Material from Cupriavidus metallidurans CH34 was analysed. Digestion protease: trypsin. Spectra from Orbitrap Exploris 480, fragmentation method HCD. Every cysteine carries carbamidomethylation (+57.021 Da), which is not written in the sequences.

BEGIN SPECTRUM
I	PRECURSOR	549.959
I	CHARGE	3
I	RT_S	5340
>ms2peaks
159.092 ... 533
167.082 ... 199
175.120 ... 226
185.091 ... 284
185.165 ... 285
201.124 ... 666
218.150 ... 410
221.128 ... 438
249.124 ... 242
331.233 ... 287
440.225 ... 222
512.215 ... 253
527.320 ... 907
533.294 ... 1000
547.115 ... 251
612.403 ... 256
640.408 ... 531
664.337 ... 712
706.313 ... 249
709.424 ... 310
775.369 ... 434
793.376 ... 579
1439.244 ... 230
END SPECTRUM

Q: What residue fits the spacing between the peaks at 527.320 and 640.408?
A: A difference of 113.088 is observed; it matches leucine or isoleucine (L/I), residue mass 113.084.

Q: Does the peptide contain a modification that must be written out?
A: No, nothing to report.

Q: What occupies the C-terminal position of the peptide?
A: Lysine [K].

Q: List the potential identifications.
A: KGVLEISQEMSDLAK
Match confidence: almost certain

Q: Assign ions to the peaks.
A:
y2: 218.150
y3: 331.233
y5: 533.294
y6: 664.337
y7: 793.376
b5: 527.320
b6: 640.408
y2-NH3: 201.124
y7-H2O: 775.369
b7-H2O: 709.424